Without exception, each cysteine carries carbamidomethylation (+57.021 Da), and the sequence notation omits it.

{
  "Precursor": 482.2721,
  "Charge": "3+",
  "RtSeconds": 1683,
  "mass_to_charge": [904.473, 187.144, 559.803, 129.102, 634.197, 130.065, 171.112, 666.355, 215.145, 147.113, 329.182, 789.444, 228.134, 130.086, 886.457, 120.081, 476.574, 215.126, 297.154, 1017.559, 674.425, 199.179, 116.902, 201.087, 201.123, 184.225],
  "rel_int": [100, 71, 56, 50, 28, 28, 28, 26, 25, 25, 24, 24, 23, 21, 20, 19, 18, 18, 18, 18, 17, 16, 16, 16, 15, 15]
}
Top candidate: IGGVTLDDGTKVAAK
Assignment confidence: very high
Modified residues: none
Precursor mass error: +0.8 ppm
Explained intensity: 57%
Cleavages seen: 9 of 14
Precursor neutral mass: 1443.794 Da
Order not fixed by the main ion series: G9-A14
Matched peaks: y9 = 904.473, y11++ = 559.803, y1-H2O = 129.102, b2 = 171.112, y14++ = 666.355, y1 = 147.113, y8 = 789.444, b3 = 228.134, y1-NH3 = 130.086, y9-H2O = 886.457, y10 = 1017.559, y7 = 674.425, y2-NH3 = 201.123

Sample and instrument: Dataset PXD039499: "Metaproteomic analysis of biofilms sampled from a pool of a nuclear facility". The protease here was trypsin. The measurements were made on Q Exactive HF.